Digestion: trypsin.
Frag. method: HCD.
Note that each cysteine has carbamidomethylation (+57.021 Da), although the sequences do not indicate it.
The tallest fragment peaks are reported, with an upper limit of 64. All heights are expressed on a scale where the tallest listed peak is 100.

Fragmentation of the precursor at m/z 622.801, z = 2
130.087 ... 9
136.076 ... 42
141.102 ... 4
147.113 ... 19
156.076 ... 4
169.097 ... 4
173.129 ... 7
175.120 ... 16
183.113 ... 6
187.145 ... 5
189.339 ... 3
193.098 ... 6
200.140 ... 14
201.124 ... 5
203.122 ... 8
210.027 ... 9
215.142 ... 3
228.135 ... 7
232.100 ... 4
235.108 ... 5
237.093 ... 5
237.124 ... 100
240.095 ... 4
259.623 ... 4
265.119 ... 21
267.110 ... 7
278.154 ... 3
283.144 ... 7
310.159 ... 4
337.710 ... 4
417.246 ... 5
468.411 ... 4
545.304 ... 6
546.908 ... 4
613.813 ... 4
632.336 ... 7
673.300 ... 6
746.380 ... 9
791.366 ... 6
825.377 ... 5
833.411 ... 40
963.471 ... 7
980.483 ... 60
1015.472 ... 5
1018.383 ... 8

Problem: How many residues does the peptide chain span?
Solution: 10 amino acid residues.

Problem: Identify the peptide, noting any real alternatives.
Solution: TYFSNSQLER 99%

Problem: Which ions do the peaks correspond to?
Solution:
175.120 → y1
417.246 → y3
545.304 → y4
632.336 → y5
746.380 → y6
833.411 → y7
980.483 → y8
265.119 → b2
237.124 → a2
235.108 → int. FS
136.076 → imm. Y

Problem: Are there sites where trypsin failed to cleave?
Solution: No missed cleavages.